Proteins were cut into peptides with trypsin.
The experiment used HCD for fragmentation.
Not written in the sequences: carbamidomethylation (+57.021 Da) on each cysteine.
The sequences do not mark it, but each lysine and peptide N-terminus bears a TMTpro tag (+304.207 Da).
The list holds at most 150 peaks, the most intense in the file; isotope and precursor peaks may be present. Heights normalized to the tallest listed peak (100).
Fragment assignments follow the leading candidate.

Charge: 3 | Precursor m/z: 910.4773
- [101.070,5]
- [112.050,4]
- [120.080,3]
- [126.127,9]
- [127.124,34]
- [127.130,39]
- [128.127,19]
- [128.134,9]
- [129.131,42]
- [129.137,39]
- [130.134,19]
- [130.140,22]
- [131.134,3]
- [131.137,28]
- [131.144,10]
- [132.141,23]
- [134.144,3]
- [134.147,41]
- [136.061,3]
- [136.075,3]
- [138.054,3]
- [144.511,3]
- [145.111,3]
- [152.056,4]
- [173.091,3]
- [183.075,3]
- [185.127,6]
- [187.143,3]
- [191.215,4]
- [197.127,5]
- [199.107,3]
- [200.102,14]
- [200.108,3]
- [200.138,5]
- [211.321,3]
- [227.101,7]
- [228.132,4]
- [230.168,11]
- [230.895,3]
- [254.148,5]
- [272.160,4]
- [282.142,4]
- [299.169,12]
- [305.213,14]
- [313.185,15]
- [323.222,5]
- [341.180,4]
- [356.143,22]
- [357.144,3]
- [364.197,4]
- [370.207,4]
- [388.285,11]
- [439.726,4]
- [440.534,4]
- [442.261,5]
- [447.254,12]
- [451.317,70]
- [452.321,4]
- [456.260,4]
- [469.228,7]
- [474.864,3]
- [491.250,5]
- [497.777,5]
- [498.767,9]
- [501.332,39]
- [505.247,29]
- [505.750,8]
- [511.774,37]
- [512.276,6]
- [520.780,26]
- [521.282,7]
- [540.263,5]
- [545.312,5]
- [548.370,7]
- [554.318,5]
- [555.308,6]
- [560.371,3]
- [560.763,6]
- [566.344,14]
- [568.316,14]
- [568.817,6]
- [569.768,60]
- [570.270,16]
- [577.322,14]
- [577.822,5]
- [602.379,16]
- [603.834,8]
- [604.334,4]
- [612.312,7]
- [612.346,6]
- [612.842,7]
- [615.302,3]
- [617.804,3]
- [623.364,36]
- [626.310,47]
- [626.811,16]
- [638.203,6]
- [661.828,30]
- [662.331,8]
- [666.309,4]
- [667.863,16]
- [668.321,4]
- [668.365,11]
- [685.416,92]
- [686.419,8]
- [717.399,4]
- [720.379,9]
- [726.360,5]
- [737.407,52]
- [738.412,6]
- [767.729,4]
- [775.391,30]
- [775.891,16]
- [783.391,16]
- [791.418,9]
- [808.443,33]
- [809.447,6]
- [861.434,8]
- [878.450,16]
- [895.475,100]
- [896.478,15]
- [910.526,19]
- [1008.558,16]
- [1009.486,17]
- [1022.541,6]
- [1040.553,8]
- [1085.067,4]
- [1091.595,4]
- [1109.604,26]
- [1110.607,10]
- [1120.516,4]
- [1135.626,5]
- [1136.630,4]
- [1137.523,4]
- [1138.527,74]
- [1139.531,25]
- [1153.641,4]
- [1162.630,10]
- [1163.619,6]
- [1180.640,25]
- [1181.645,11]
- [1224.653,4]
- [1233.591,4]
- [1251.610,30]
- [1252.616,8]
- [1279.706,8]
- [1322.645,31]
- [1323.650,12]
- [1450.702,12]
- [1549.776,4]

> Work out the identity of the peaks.
y6 at 895.48, b4-98 at 685.42, b7 at 1138.53, y1 at 451.32, y4 at 737.41, reporter at 129.13, reporter at 134.15, b2 at 501.33, reporter at 127.13, reporter at 129.14, y3 at 623.36, reporter at 127.12, y5 at 808.44, b9 at 1322.65, b8 at 1251.61, reporter at 131.14, y8 at 1109.60, b7 M+1 at 1139.53, y9 at 1180.64, reporter at 132.14, internal PEE at 356.14, reporter at 130.14, reporter at 130.13, reporter at 128.13, b6 at 1009.49, b3 at 602.38, y7 at 1008.56, b4 at 783.39, y6-17 at 878.45, internal IAQ at 313.19, y6 M+1 at 896.48, internal AQ at 200.10, whole tag at 305.21, y2 at 566.34, b10 at 1450.70, internal AQV at 299.17, b9 M+1 at 1323.65, y9 M+1 at 1181.65, reporter at 131.14, y8 M+1 at 1110.61, y9-18 at 1162.63, reporter at 128.13, y4-17 at 720.38, y5-17 at 791.42, reporter at 126.13, b8 M+1 at 1252.62, y10 at 1279.71, b7-98 at 1040.55, b4-98 M+1 at 686.42, internal PEEI at 469.23, internal PE at 227.10, y8(2+) at 555.31, y5 M+1 at 809.45, y9-17 at 1163.62, internal IA at 185.13, y4 M+1 at 738.41, imm. Q at 101.07, internal VAT-18 at 254.15, internal PEEIA at 540.26, internal QV-28 at 200.14, y8-18 at 1091.60, y6-17(2+) at 439.73, b8-98 at 1153.64, y1 M+1 at 452.32, internal QV at 228.13, b11 at 1549.78, internal PEEIAQ at 668.32, b8-18 at 1233.59, b7-18 at 1120.52, internal VAT at 272.16, internal AQVA at 370.21, internal PEE M+1 at 357.14, internal PE-28 at 199.11, internal AT at 173.09, reporter at 134.14, reporter at 131.13

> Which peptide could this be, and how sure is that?
PVTT(ph)PEEIAQVATISANGDK
Conf.: almost certain, 99%

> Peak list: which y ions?
y1, y2, y3, y4, y5, y6, y7, y8, y9 and y10.

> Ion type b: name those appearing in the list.
b2, b3, b4, b6, b7, b8, b9, b10 and b11.